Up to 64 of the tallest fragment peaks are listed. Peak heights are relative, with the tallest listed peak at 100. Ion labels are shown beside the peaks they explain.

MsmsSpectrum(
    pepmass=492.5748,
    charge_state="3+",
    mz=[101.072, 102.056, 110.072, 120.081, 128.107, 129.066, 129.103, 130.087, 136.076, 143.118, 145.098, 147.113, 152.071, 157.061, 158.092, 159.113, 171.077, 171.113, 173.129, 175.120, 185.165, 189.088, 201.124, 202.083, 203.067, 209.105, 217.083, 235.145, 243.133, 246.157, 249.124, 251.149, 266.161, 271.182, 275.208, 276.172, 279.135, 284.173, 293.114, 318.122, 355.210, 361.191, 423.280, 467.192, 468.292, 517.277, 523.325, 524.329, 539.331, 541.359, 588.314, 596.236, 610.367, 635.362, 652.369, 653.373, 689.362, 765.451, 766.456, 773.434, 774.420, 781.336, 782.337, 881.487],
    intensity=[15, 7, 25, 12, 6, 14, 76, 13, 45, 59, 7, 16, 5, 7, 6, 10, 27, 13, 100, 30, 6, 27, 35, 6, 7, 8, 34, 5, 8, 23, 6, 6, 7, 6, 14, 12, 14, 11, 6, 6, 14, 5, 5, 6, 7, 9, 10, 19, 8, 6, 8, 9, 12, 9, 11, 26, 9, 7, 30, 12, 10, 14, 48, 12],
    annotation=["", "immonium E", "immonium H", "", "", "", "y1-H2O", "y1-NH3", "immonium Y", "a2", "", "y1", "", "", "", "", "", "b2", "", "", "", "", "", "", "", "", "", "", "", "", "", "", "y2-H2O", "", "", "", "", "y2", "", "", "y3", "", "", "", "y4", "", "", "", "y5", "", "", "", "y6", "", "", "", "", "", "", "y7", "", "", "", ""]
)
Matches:
- AVSDNSEYAAIAHK (confident)
PTMs: none; Formula: C63H98N18O23; Monoisotopic mass: 1474.7052 Da; Protein: GMP synthase [glutamine-hydrolyzing] (gua-3, Q7S4T9); Protein positions: 162-175; Precursor neutral mass: 1474.703 Da; Specificity: one end was not made by the enzyme; Residues whose order the peaks leave open: A1-V2, S3-E7

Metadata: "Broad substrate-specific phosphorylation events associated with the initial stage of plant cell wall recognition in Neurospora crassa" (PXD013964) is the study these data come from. The material is from Neurospora crassa. Peptides were generated by digestion with trypsin. Tandem mass spectra were obtained on Q Exactive.